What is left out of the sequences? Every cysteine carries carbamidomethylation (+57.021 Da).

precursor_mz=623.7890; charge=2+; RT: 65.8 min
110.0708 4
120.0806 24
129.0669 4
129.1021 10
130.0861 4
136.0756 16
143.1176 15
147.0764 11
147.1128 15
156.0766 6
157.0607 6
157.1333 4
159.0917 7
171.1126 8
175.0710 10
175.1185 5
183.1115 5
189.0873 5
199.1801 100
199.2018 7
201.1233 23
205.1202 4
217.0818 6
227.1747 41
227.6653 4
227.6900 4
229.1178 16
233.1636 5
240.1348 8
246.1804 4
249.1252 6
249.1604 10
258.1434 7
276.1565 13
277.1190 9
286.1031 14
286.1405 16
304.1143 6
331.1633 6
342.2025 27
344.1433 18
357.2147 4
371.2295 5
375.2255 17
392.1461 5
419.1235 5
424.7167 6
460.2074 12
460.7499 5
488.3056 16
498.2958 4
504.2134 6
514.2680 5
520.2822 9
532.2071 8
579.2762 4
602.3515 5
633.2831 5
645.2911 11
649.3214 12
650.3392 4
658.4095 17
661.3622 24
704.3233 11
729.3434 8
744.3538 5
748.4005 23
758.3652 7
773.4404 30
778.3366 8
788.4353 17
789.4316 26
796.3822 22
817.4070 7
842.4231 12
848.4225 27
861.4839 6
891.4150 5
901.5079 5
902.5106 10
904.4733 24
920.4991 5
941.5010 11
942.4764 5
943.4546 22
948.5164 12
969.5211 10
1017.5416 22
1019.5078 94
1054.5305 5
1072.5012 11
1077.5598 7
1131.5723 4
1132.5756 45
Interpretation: SSEFFEMLEK, probability 0.99
Elemental formula: C56H83N11O19S
Calculated mass: 1245.5587 Da
Precursor mass error: +3.8 ppm
Share of listed intensity explained: 17%
Cleavages seen: 7 of 9
Protein's organism: Homo sapiens
Residues the ladder does not order: M7-L8
Identified fragments:
* 120.0806 = immonium F
* 129.1021 = y1-H2O
* 130.0861 = y1-NH3
* 147.0764 = a2
* 147.1128 = y1
* 157.0607 = b2-H2O
* 175.0710 = b2
* 258.1434 = y2-H2O
* 276.1565 = y2
* 286.1031 = b3-H2O
* 304.1143 = b3
* 371.2295 = y3-H2O
* 520.2822 = y4
* 649.3214 = y5
* 796.3822 = y6
* 943.4546 = y7
* 1072.5012 = y8
Probable co-eluting peptide: IDDIWNLEVK, 2+, precursor 622.83. Ions: b2 229.1178, y2 246.1804, b3 344.1433, y3 375.2255, y4 488.3056, y5 602.3515, y7 901.5079, y9 1131.5723

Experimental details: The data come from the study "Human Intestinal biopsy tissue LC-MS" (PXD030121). The sample was obtained from Homo sapiens. Sample details: material: colon biopsy tissue; clinical group: severe ulcerative colitis; treatment: none (no infliximab history). The proteins had been digested by trypsin. Mass spectrometer: Orbitrap Exploris 480. Fragmentation method: HCD.